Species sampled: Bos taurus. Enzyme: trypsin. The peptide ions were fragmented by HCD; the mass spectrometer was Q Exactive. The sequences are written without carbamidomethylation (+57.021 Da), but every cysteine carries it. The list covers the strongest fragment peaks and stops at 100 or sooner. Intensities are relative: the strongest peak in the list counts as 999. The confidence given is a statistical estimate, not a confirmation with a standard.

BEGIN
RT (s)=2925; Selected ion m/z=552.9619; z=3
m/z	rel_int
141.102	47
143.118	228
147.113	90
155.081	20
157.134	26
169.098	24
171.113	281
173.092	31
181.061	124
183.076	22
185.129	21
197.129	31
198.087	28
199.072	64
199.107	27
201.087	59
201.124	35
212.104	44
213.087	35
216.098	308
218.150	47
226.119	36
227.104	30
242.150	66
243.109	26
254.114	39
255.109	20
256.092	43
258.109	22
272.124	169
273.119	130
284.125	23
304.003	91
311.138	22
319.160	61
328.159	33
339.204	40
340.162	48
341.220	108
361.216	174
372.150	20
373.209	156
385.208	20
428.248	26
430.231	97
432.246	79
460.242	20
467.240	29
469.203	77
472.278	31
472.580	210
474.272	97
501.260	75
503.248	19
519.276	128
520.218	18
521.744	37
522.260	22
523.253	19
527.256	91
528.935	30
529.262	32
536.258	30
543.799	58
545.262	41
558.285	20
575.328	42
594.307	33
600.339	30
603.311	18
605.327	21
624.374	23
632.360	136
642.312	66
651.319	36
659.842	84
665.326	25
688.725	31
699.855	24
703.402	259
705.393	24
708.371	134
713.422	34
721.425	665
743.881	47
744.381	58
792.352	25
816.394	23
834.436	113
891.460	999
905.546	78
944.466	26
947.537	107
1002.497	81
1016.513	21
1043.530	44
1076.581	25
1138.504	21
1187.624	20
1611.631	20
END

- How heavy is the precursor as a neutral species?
  1655.864 Da [(m/z − 1.00728) × 3].

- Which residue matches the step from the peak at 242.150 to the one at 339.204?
  They sit 97.054 apart, and that matches proline (P) (residue mass 97.053).

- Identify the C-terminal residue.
  Lysine, symbol K.

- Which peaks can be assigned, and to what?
  147.113 [y1+ +K], 373.209 [y3+ +PE], 472.278 [y4+ +V], 600.339 [y5+ +Q], 713.422 [y6+ +L], 947.537 [y8+ +PH], 474.272 [y8++], 1076.581 [y9+ +E], 659.842 [y11++ +NQ], 708.371 [y12++ +P], 472.580 [y12+++], 743.881 [y13++ +A], 171.113 [b2+ +GL], 242.150 [b3+ +A], 339.204 [b4+ +P], 944.466 [b9+], 1187.624 [y10-NH3+], 594.307 [y10-NH3++], 651.319 [y11-NH3++], 699.855 [y12-NH3++], 143.118 [a2+], 340.162 [internal PNQ], 341.220 [internal LQV], 469.203 [internal PNQE], 575.328 [internal PHLQV], 744.381 [y13++ isotope]

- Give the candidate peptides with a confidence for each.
  * GLAPNQEPHLQVPEK 0.99
Probable co-eluting peptide: SQGMALSLGDK, 2+, precursor 553.78. Ions: 216.098 [b2+], 273.119 [b3+], 319.160 [y3+], 432.246 [y4+], 519.276 [y5+], 632.360 [y6+], 703.402 [y7+], 891.460 [y9+]